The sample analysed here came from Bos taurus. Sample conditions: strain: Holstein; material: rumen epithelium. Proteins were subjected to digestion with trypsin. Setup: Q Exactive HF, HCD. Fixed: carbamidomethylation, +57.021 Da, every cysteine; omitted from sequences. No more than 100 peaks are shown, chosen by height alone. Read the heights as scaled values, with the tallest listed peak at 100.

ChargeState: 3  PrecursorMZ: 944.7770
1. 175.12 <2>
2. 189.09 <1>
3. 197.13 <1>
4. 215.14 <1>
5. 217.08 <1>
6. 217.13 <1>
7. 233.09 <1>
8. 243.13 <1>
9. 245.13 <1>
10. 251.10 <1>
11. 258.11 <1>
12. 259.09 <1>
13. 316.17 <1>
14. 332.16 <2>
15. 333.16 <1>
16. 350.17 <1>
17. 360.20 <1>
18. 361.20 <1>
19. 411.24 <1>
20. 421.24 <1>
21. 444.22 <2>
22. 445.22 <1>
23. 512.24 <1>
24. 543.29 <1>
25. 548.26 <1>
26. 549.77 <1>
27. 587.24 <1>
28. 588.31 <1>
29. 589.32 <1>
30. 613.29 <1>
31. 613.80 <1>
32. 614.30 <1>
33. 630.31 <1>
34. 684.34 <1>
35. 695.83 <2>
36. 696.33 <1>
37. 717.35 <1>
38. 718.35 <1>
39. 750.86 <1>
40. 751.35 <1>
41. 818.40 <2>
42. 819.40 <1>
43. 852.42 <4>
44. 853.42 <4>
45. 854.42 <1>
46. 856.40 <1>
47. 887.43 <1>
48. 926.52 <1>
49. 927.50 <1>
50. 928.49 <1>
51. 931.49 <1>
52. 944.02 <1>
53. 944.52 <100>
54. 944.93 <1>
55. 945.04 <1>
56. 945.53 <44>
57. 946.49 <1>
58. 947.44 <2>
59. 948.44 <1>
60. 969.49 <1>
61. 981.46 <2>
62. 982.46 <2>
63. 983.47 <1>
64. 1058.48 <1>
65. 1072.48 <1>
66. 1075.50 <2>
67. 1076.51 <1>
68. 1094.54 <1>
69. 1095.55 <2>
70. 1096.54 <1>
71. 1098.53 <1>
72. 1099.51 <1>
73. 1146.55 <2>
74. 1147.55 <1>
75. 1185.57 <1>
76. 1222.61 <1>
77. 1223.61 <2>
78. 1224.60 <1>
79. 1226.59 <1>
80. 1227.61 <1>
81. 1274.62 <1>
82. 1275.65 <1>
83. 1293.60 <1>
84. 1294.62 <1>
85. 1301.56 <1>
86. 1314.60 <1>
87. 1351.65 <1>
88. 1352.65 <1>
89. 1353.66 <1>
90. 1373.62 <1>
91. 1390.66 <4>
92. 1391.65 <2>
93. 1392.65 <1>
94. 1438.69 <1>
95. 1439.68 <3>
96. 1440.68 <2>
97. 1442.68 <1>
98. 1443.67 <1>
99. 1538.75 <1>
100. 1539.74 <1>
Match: SEPVKEEGSELEQPFAQETSSVGPDR [confident]
Chemical formula: C119H186N32O48 | Bonds covered: 16 of 25 | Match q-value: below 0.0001
Matched peaks: 175.12 y1, 189.09 a2, 217.08 b2, 316.17 PFA internal, 350.17 y7-H2O^2, 444.22 y4, 445.22 y4 13C, 543.29 y5, 613.29 y6-NH3, 630.31 y6, 695.83 y13^2, 696.33 y13^2 13C, 717.35 y7, 718.35 y7 13C, 750.86 y14-H2O^2, 751.35 y14-H2O^2 13C, 818.40 y8, 819.40 y8 13C, 856.40 b8, 947.44 y9, 948.44 y9 13C, 1058.48 b19^2, 1072.48 b10, 1075.50 y10, 1076.51 y10 13C, 1146.55 y11, 1147.55 y11 13C, 1185.57 b11, 1293.60 y12, 1294.62 y12 13C, 1314.60 b12, 1373.62 y13-NH3, 1390.66 y13, 1391.65 y13 13C, 1392.65 y13 13C2